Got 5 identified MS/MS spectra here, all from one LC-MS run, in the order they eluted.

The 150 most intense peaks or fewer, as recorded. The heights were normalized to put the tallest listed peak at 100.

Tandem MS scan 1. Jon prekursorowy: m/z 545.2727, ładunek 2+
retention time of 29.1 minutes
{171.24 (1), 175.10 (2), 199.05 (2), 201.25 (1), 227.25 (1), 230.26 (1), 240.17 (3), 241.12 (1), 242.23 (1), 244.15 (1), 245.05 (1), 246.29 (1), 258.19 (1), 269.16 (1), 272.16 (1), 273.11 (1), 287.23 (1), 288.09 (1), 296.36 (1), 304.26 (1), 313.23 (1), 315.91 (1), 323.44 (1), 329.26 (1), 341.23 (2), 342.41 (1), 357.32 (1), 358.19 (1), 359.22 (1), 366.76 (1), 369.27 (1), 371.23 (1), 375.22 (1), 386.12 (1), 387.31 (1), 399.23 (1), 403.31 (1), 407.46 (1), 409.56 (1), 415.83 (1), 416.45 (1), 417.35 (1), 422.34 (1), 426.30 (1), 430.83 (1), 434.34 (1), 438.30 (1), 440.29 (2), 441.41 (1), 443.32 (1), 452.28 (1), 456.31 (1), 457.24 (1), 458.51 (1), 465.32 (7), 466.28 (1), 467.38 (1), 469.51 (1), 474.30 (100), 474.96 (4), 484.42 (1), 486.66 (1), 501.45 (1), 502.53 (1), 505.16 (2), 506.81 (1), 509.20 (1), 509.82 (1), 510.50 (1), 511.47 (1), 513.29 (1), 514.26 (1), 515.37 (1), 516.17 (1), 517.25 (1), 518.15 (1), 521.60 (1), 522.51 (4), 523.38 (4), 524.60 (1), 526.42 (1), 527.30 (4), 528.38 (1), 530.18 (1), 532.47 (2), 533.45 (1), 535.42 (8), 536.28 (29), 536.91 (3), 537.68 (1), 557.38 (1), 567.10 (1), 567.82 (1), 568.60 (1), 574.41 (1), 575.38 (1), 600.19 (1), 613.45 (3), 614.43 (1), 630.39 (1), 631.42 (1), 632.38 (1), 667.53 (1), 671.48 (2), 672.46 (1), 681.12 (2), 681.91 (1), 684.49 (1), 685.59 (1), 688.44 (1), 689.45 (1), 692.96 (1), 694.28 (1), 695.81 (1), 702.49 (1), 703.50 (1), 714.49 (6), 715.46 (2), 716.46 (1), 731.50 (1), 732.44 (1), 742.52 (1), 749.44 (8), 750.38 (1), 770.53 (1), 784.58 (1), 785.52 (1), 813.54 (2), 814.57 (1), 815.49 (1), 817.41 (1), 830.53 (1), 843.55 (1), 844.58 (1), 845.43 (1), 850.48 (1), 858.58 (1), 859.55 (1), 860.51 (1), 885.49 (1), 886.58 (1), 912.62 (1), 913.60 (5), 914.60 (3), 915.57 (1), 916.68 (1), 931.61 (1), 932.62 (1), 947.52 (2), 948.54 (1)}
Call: AAPTPENYAR
Confidence: 99%
Other candidates: -
Chemical formula: C47H72N14O16
Interpreted peaks:
175.10	y1
749.44	y6
947.52	y8
474.30	y8++
240.17	b3
341.23	b4
465.32	y8-H2O++
536.28	p-H2O++
750.38	y6 isotope
948.54	y8 isotope

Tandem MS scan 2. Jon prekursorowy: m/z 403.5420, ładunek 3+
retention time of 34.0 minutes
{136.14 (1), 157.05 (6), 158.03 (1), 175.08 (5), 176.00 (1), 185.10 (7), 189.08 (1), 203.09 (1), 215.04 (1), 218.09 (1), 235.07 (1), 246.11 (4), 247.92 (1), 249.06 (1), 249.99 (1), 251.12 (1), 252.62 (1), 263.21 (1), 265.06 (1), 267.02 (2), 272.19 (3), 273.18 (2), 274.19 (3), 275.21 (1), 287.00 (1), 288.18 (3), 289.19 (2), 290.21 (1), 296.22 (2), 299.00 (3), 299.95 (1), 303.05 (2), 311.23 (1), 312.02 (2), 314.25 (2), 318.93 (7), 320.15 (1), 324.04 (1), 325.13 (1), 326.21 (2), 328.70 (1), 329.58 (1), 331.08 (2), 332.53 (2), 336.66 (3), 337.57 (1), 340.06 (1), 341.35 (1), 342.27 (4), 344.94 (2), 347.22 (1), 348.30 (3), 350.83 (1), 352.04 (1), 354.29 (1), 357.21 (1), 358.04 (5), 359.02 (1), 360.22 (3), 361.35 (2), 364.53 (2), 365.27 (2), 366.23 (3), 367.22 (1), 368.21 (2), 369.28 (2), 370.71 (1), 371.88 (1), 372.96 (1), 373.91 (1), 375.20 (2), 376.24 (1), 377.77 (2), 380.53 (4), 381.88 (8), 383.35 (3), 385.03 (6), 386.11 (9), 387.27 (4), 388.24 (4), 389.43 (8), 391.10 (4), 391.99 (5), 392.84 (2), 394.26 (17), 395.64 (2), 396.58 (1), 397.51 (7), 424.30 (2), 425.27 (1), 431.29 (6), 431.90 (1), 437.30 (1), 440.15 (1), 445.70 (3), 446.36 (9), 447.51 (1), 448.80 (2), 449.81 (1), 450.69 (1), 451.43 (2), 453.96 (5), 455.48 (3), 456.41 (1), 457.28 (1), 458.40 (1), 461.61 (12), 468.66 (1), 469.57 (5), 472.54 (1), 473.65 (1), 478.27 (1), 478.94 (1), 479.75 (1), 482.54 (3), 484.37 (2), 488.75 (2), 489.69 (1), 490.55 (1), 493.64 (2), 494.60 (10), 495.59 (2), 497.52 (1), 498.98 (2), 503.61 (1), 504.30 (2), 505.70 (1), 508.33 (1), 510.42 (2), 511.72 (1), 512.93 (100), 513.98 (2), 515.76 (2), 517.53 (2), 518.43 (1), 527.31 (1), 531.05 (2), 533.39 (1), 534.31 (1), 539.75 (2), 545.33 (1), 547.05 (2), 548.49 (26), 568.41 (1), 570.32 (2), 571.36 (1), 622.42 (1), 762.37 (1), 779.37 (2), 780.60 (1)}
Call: LAYVTYHDAR
Confidence: 99%
Other candidates: -
Chemical formula: C55H81N15O16
Interpreted peaks:
175.08	y1
246.11	y2
431.29	y7++
512.93	y8++
548.49	y9++
185.10	b2
348.30	b3

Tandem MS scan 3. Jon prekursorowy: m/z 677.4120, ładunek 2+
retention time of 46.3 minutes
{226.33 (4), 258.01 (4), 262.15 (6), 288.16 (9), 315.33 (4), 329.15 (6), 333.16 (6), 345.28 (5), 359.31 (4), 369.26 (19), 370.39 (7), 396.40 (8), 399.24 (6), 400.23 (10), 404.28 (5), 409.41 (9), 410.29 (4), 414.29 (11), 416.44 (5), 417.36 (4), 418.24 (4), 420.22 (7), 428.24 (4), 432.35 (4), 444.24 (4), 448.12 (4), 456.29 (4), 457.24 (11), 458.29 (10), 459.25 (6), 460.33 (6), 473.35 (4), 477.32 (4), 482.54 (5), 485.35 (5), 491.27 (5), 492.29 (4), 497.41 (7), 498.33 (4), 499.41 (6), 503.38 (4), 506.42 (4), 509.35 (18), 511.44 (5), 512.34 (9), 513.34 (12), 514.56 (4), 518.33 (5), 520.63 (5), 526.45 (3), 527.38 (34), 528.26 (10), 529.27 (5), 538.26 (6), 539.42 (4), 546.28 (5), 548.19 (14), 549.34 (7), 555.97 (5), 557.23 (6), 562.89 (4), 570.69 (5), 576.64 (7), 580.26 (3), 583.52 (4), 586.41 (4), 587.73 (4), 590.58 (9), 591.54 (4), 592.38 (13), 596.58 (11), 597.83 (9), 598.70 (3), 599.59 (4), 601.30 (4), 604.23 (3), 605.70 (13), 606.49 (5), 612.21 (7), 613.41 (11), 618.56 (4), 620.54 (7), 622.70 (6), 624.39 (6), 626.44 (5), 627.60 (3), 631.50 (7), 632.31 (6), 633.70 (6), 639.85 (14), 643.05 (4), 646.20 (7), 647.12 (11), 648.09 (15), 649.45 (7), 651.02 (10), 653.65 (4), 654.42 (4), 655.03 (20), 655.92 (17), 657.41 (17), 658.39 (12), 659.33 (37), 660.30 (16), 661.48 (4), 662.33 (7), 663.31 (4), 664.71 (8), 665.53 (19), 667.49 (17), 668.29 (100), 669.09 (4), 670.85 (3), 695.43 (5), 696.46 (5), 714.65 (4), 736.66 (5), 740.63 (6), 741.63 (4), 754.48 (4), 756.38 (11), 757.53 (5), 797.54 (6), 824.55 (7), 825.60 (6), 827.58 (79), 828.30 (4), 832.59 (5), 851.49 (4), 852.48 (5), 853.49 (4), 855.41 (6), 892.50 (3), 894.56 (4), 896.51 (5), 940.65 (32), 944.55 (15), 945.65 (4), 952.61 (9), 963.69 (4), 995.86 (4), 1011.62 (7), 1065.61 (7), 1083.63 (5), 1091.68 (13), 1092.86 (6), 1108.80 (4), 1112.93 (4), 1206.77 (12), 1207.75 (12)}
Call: AVATALPSNAVIVK
Confidence: 99%
Other candidates: -
Chemical formula: C61H108N16O18
From protein: Pilus assembly protein PilM (BAE27_14540, A0A1E7YUP9)
Taxon: Acidithiobacillus caldus
Interpreted peaks:
359.31	y3
827.58	y8
940.65	y9
1011.62	y10
592.38	y12++
414.29	b5
527.38	b6
624.39	b7
896.51	b10
1108.80	b12
512.34	y5-NH3
509.35	b6-H2O
1091.68	b12-NH3
499.41	a6
668.29	p-H2O++
528.26	b6 isotope
1092.86	b12-NH3 isotope

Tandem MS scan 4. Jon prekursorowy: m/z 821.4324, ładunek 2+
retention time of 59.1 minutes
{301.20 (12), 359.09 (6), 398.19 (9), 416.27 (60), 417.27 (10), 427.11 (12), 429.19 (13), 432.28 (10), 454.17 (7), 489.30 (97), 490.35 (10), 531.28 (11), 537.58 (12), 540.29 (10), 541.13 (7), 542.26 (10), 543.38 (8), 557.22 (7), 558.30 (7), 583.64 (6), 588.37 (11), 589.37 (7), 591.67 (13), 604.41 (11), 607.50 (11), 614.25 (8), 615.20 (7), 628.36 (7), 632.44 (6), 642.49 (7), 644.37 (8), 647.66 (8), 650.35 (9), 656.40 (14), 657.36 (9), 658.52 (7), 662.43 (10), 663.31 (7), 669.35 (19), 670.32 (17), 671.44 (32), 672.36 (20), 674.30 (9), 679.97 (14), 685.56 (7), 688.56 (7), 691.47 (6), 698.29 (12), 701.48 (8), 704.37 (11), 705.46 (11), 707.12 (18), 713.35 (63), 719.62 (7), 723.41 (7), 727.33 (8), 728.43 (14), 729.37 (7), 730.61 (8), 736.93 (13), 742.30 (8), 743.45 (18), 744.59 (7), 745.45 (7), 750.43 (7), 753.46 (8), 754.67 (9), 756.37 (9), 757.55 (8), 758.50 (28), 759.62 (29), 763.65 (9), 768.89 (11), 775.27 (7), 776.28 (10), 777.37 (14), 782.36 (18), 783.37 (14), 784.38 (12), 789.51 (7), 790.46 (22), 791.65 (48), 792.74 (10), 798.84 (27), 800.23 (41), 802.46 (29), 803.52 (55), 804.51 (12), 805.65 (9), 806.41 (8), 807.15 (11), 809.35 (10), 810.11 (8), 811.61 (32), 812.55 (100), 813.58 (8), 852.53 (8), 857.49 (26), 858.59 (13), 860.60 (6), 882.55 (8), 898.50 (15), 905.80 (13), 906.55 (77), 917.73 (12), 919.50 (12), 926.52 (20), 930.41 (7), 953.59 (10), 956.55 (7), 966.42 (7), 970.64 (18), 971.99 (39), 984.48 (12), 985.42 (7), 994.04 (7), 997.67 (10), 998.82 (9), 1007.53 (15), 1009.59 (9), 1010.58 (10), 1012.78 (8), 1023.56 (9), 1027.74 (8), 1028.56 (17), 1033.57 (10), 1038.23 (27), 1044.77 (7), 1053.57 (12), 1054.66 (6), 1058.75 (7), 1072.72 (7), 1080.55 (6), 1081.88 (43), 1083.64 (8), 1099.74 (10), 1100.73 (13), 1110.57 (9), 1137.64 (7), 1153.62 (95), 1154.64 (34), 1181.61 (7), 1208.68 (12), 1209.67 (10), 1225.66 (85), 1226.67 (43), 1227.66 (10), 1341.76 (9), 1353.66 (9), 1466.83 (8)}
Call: VIAPWREWDLNSR
Confidence: 90%
Other candidates: -
Chemical formula: C75H112N22O20
From protein: Argininosuccinate synthase (argG, A0A1E7YSB2)
Taxon: Acidithiobacillus caldus
Interpreted peaks:
489.30	y4
604.41	y5
790.46	y6
919.50	y7
679.97	y10++
723.41	b6
852.53	b7
1153.62	b9
705.46	b6-H2O
812.55	p-H2O++
490.35	y4 isotope
1154.64	b9 isotope

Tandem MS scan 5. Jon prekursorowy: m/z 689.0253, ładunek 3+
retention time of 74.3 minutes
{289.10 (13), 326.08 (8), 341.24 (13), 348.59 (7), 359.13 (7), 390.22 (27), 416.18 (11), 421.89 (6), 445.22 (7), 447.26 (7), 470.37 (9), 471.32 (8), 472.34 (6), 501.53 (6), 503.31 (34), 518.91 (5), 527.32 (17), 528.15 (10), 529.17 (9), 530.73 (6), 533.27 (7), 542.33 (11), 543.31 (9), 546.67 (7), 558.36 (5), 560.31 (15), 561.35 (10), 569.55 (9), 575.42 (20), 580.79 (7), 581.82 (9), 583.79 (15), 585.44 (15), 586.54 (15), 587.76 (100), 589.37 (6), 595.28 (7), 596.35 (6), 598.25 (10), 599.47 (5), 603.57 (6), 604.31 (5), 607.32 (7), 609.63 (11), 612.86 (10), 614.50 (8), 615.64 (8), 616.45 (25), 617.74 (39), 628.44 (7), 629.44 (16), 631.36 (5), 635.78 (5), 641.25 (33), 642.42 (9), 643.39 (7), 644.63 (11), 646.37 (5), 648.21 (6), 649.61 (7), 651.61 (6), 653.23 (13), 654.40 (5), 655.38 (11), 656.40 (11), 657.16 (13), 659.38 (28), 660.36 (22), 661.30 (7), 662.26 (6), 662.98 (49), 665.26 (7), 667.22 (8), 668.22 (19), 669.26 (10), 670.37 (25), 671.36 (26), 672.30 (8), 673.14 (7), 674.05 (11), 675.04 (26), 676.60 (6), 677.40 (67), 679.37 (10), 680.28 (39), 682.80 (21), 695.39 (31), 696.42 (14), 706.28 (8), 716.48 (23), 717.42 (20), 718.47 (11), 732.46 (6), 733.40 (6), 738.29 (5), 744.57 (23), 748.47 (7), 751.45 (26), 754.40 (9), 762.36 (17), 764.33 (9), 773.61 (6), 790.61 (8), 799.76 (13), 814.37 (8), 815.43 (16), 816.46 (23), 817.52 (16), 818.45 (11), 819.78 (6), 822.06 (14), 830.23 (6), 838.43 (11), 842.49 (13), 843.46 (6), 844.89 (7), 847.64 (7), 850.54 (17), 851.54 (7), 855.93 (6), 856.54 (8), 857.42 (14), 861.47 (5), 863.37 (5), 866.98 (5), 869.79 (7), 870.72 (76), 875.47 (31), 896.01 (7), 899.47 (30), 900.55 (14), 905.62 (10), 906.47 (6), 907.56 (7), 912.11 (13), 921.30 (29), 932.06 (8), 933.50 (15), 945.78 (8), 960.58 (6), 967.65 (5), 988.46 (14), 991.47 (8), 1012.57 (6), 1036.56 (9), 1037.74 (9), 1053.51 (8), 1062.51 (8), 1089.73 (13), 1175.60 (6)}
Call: SDLPNQVNNALGFPYLFR
Confidence: 90%
Other candidates: -
Chemical formula: C95H141N25O27
From protein: Malate dehydrogenase (BAE27_12750, A0A1E7YKA2)
Taxon: Acidithiobacillus caldus
Interpreted peaks:
598.25	y4
695.39	y5
842.49	y6
899.47	y7
1012.57	y8
542.33	y9++
656.40	y11++
875.47	y15++
655.38	b6
754.40	b7
1053.51	b10
583.79	b11++
677.40	y5-H2O
527.32	b5 or b10++
696.42	y5 isotope
843.46	y6 isotope
900.55	y7 isotope

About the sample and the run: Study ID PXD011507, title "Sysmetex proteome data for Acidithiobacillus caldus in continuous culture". Organism(s): Acidithiobacillus caldus. Conditions of this sample: strain: DSM 8584; genome: GCF_000175575.2; setting: axenic continuous culture, 38 °C; medium: Mackintosh basal salt medium with 5 mM potassium tetrathionate, pH 2.0. Proteins were digested with trypsin. Peptides were fragmented with CID and the spectra were recorded on LTQ Orbitrap Elite. The fragment scans are low resolution (about ±0.5 m/z).